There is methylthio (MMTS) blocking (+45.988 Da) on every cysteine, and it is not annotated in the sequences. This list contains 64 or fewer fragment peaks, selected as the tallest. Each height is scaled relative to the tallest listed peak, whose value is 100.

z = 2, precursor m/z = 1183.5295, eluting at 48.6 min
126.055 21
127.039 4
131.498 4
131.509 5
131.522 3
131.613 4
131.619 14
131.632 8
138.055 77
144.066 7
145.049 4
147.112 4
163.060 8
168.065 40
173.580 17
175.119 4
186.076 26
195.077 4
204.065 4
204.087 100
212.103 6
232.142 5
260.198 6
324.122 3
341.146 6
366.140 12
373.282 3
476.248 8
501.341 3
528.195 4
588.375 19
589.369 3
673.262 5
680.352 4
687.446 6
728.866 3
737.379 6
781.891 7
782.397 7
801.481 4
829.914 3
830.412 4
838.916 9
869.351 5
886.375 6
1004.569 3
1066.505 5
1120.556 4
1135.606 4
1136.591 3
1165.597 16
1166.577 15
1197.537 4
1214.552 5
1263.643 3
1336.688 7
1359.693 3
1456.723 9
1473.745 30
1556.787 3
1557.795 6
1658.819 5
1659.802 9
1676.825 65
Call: NPESNMN(+892.32)VSQIIK
Conf.: 90%
Modified residues: an N-glycan of composition HexNAc2Hex3 on N7; Chemical formula: C95H160N20O47S; Calculated monoisotopic mass: 2365.0465 Da; Mass error: -0.9 ppm; Intensity explained: 66%; From protein: Lipase (Lipo1, F6WYC8); Protein positions: 26-38; Residues the ladder does not order: S4-M6
Fragment annotation: 138.055 -> HexNAc fragment oxonium, 144.066 -> HexNAc fragment oxonium, 147.112 -> y1, 168.065 -> HexNAc-2H2O oxonium, 186.076 -> HexNAc-H2O oxonium, 195.077 -> b2-NH3, 204.087 -> HexNAc oxonium, 212.103 -> b2, 260.198 -> y2, 324.122 -> b3-NH3, 341.146 -> b3, 366.140 -> HexHexNAc oxonium, 373.282 -> y3, 501.341 -> y4, 528.195 -> Hex2HexNAc oxonium, 588.375 -> y5, 673.262 -> b6, 680.352 -> y12++, 687.446 -> y6, 737.379 -> Y0++, 801.481 -> y7, 838.916 -> Y1++, 869.351 -> b8-NH3, 886.375 -> b8, 1214.552 -> b11, 1359.693 -> y12, 1473.745 -> Y0, 1676.825 -> Y1

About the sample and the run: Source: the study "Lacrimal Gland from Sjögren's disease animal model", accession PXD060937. The analysed material came from Mus musculus. Recorded for this sample: material: lacrimal gland; strain: NOR/LtJ (NOD-derived); health: Sjögren's disease model (dry eye); time: 38 weeks of age; extract: urea lysate, S-Trap tryptic digest. The peptides result from digestion with trypsin. Instrument: Orbitrap Fusion ETD; fragmentation: HCD.